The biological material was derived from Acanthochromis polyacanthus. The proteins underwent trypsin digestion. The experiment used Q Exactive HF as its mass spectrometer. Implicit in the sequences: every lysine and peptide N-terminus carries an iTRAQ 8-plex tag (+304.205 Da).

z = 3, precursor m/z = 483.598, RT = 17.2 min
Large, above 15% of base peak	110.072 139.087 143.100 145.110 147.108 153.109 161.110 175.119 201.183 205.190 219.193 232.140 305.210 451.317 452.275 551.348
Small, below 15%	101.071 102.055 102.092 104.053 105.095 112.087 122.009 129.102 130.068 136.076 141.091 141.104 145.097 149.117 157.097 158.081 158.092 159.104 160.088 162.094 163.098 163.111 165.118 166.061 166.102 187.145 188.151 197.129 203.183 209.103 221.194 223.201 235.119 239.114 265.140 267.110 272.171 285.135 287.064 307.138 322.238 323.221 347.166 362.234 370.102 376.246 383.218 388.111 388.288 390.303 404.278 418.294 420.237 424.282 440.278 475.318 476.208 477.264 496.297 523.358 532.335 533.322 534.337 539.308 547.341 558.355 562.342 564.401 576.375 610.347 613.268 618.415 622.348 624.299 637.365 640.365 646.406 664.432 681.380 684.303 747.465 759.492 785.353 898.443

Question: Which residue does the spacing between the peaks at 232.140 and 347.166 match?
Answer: The interval measures 115.026 and matches aspartate (D), residue mass 115.027.

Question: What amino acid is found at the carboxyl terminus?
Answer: That is arginine (R).

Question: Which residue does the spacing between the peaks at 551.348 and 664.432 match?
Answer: For a gap of 113.084, the match is leucine or isoleucine (L/I), with residue mass 113.084.

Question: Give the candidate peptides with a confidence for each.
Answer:
1. FVITAHEDGR, high

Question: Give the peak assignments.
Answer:
- 102.06: Imm-E
- 110.07: Imm-H
- 112.09: Imm-R-NH3
- 158.09: y1-NH3
- 175.12: y1
- 232.14: y2
- 305.21: tag ion
- 307.14: y5^2
- 347.17: y3
- 424.28: a1
- 452.28: b1
- 476.21: y4
- 523.36: a2
- 551.35: b2
- 613.27: y5
- 664.43: b3
- 684.30: y6
- 747.47: b4-H2O
- 785.35: y7
- 898.44: y8

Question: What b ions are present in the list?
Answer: b1, b2 and b3.